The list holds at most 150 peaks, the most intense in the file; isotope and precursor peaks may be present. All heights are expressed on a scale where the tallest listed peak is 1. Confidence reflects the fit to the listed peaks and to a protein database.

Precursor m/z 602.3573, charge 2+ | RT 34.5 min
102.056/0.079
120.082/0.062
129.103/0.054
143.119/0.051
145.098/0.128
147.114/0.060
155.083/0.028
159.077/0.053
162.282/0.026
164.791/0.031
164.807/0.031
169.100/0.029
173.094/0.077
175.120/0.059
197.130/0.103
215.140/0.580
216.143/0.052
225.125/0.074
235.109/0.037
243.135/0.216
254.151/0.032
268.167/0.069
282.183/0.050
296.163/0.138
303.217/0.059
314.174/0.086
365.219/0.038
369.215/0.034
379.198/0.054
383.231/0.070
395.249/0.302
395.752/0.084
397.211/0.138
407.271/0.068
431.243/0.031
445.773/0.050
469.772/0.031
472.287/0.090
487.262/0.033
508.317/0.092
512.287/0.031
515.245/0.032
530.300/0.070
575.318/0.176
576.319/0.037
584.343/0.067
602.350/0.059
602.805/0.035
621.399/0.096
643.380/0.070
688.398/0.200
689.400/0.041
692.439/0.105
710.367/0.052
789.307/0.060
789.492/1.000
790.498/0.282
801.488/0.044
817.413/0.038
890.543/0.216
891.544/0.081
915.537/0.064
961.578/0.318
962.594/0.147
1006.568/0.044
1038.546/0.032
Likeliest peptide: ELATPALTFLK (0.99)
PTMs: none | Molecular formula: C57H94N12O16 | Theoretical neutral mass: 1202.6911 Da | Error: +7.4 ppm | Backbone bonds with an ion: 8 of 10 | Protein: Pyridine nucleotide-disulfide oxidoreductase (C3Y92_19830, A0A4P6HQF6) | Protein positions: 506-516 | Stretches of unproven order: E1-L2, F9-L10
Fragment assignments:
ion	m/z
y1	147.114
y3	407.271
y4	508.317
y5	621.399
y6	692.439
y7	789.492
y7^2+	395.249
y8	890.543
y8^2+	445.773
y9	961.578
b2	243.135
b3	314.174
y1-H2O	129.103
y9-H2O^2+	472.287
b2-H2O	225.125
b3-H2O	296.163
b4-H2O	397.211
a1	102.056
a2	215.140
int. AT-CO	145.098
int. AT-H2O	155.083
int. AT	173.094
int. PAL	282.183
int. LATP	383.231
int. PALTF	530.300
imm(F)	120.082
a2 13C	216.143
y7^2+ 13C	395.752
y7 13C	790.498
y8 13C	891.544

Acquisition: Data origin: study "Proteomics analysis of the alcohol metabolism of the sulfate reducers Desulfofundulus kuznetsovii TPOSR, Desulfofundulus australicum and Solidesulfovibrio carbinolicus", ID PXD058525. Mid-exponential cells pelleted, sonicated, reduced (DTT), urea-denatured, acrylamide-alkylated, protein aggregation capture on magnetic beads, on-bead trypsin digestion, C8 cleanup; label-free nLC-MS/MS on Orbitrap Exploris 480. The sample: material: cells; genotype: wild type; treatment: electron donor: ethanol; dose: 20 mM; medium: sulfate basal medium with cobalt and vitamin B12; time: mid-exponential phase. The digest was prepared with trypsin. The peptide ions were fragmented by HCD; the mass spectrometer was Orbitrap Exploris 480.